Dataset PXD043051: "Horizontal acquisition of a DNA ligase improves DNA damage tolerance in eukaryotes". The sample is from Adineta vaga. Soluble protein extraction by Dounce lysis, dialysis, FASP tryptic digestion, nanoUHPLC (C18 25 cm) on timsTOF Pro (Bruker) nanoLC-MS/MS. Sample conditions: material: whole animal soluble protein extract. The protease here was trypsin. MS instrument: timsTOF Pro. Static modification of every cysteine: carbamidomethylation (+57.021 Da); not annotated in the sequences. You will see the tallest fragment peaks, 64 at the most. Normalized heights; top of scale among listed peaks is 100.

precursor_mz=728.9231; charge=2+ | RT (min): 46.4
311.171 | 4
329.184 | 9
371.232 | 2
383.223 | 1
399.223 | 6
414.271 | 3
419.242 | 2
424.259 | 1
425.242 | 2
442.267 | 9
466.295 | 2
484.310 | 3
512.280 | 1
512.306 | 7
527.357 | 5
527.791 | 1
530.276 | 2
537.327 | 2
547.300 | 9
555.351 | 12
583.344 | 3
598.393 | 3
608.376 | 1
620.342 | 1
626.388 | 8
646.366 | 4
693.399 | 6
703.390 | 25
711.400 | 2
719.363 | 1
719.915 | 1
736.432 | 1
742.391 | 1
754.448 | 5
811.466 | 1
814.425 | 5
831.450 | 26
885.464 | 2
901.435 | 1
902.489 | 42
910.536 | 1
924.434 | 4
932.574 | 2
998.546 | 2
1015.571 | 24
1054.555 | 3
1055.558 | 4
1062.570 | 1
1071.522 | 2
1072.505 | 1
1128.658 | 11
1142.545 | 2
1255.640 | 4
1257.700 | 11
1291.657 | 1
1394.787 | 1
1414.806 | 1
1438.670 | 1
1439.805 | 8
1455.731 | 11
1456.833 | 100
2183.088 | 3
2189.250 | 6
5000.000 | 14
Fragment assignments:
419.242	y3+
547.300	y4+
646.366	y5+
703.390	y6+
831.450	y7+
902.489	y8+
1015.571	y9+
1128.658	y10+
1257.700	y11+
693.399	y12++
329.184	b3+
442.267	b4+
555.351	b5+
626.388	b6+
754.448	b7+
811.466	b8+
910.536	b9+
530.276	y4-NH3+
814.425	y7-NH3+
885.464	y8-NH3+
998.546	y9-NH3+
620.342	y11-H2O++
311.171	b3-H2O+
424.259	b4-H2O+
425.242	b4-NH3+
608.376	b6-H2O+
736.432	b7-H2O+
414.271	a4+
527.357	a5+
598.393	a6+
719.915	parent-H2O++
1456.833	parent+
484.310	int(KELL)
Plausible peptides: {"AKELLAQGVQMIR": 0.99}
Modifications: none; Molecular formula: C63H113N19O18S; Monoisotopic mass: 1455.8232 Da; Share of listed intensity explained: 77%; Backbone bonds with an ion: 10 of 12; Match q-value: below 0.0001; Residues whose order the peaks leave open: M11-R13